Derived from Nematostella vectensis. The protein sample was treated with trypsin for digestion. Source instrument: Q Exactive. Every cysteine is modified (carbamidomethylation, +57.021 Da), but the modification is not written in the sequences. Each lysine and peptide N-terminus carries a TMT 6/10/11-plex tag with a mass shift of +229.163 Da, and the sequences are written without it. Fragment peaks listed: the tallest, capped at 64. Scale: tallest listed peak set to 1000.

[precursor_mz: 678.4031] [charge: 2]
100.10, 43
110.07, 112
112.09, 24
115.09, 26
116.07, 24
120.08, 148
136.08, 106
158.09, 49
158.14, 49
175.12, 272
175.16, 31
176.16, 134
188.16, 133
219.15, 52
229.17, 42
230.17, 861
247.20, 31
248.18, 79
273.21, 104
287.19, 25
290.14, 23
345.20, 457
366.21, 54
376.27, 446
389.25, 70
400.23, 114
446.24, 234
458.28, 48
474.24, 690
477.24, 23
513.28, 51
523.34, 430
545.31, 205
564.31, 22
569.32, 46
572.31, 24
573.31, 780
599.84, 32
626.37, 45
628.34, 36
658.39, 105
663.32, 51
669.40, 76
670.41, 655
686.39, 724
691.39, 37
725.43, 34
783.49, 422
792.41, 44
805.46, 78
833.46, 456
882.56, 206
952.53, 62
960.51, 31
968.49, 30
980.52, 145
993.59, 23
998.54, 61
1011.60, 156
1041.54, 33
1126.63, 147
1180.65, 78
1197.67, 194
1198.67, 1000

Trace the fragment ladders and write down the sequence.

The precursor appears at m/z 678.4031 with charge 2+; its neutral mass is 1354.792 Da.

y series, reading in from the C-terminus, initial value water plus a proton (19.018):
y1 376.27: +357.25 = K(+229.16)
y2 523.34: +147.07 = F
y3 670.41: +147.07 = F
y4 783.49: +113.08 = L/I
y5 882.56: +99.07 = V
y6 1011.60: +129.04 = E
Mass difference, last y ion to MH+: 344.20 = D with the terminal +229.16

b ions read from the N-terminal end; the starting point is a proton (1.007):
b1 345.20: +344.19 = D with the terminal +229.16
b2 474.24: +129.04 = E
b3 573.31: +99.07 = V
b4 686.39: +113.08 = L/I
b5 833.46: +147.07 = F
b6 980.52: +147.06 = F
From the final b ion to the whole peptide (MH+ minus water): 357.27 = K(+229.16)

Answer: the peptide is DEVIFFK, with calculated mass 1354.790 Da. The masses do not tell L from I, so that choice is not read from the ladders.

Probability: 99%
Ion assignments: immonium F 120.08, intact tag 230.17, b1 345.20, y1 376.27, a2 446.24, b2 474.24, y2 523.34, a3 545.31, b3 573.31, a4 658.39, precursor-H2O++ 669.40, y3 670.41, b4 686.39, y4 783.49, a5 805.46, b5 833.46, y5 882.56, a6 952.53, b6 980.52, y6-H2O 993.59, y6 1011.60